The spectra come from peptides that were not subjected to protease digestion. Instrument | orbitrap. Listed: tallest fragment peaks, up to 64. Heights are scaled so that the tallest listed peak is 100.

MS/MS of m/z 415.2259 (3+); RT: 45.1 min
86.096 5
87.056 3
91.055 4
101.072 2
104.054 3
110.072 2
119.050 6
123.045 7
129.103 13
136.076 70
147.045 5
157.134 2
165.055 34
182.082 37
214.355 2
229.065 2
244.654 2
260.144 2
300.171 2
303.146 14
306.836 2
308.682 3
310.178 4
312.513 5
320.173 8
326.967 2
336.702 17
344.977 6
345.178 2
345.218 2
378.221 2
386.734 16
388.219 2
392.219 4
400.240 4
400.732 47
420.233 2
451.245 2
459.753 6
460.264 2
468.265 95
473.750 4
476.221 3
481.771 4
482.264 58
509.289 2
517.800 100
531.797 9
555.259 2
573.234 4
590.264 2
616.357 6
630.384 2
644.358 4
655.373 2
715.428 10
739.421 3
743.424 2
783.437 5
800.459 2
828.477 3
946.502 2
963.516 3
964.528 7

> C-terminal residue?
Tyrosine (Y)

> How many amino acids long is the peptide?
9 residues long.

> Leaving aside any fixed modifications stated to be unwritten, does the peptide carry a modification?
No, none to report.

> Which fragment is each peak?
mz,ion
182.082,y1+
320.173,b2+
336.702,b5++
800.459,b6+
400.732,b6++
963.516,b7+
482.264,b7++
531.797,b8++
303.146,b2-NH3+
655.373,b5-NH3+
783.437,b6-NH3+
392.219,b6-NH3++
946.502,b7-NH3+
473.750,b7-NH3++
644.358,PVRQY internal
743.424,PVRQYV internal
101.072,imm Q
136.076,imm Y

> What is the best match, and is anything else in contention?
1) YRPVRQYVY, probability 99%

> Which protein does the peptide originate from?
Constitutive coactivator of PPAR-gamma-like protein 1 (FAM120A, Q9NZB2), residues 602 to 610.

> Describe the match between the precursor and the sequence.
Against the calculated m/z of 415.2243, the error is +4.0 ppm.

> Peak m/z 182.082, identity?
The ion observed at m/z 182.082 is y1+. It represents the last residue (Y), charge 1+.